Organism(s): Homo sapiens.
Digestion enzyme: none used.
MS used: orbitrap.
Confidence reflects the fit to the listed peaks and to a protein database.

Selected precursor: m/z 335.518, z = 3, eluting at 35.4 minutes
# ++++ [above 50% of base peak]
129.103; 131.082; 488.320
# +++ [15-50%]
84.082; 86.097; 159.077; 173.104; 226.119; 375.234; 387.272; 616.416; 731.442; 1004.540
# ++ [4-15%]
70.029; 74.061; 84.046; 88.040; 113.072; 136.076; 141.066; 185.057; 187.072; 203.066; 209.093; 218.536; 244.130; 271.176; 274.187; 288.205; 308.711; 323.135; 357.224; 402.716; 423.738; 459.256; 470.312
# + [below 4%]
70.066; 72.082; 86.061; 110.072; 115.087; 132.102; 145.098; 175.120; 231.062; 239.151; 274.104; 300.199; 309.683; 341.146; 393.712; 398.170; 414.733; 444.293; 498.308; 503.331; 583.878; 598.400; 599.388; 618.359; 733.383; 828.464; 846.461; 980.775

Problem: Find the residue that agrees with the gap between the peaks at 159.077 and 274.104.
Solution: Spacing 115.027 -> aspartate (D), residue mass 115.027.

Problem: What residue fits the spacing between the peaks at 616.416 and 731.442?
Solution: The gap equals 115.026 and corresponds to aspartate (D), which has a residue mass of 115.027.

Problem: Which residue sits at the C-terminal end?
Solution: Leucine or isoleucine, symbol L/I.

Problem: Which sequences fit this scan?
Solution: SADDKTVRL
Match probability: 0.99

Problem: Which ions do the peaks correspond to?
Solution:
131.082,a2
488.320,y4
84.082,imm K-NH3
159.077,b2
387.272,y3
731.442,y6
1004.540,prec
616.416,y5
86.097,imm L/I
288.205,y2
244.130,DK internal
141.066,b2-H2O
187.072,AD internal
470.312,y4-H2O
357.224,TVR internal
271.176,y2-NH3
88.040,imm D
203.066,DD-CO internal
459.256,y8^2+
308.711,y5^2+
423.738,y7^2+
74.061,imm T
231.062,DD internal
72.082,imm V
274.104,b3
132.102,y1
300.199,y5-NH3^2+
414.733,y7-H2O^2+
846.461,y7
828.464,y7-H2O
599.388,y5-NH3
598.400,y5-H2O